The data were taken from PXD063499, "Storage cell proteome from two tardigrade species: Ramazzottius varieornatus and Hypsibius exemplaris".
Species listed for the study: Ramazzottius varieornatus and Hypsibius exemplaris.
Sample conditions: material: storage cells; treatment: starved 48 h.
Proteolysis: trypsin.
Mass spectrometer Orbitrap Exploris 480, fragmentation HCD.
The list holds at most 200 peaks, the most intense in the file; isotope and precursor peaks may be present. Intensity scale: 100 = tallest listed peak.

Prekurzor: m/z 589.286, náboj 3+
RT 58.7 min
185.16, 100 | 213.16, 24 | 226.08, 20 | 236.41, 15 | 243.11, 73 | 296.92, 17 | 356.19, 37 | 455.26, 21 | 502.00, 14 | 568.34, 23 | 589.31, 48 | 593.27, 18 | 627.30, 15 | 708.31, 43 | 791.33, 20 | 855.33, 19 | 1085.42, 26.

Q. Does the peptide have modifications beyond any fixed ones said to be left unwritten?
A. Yes, it bears oxidation on M9 and oxidation on M12.

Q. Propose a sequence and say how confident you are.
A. {"VINQILTEM(ox)DGM(ox)NQK": 0.99}

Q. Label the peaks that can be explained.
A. 185.16 [a2]; 243.11 [internal-NQ]; 356.19 [internal-INQ]; 1085.42 [y9]; 213.16 [b2]; 568.34 [b5]; 455.26 [b4]; 791.33 [y7-CH4SO]; 855.33 [y7]; 593.27 [y5]

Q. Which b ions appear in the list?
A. b2, b4 and b5.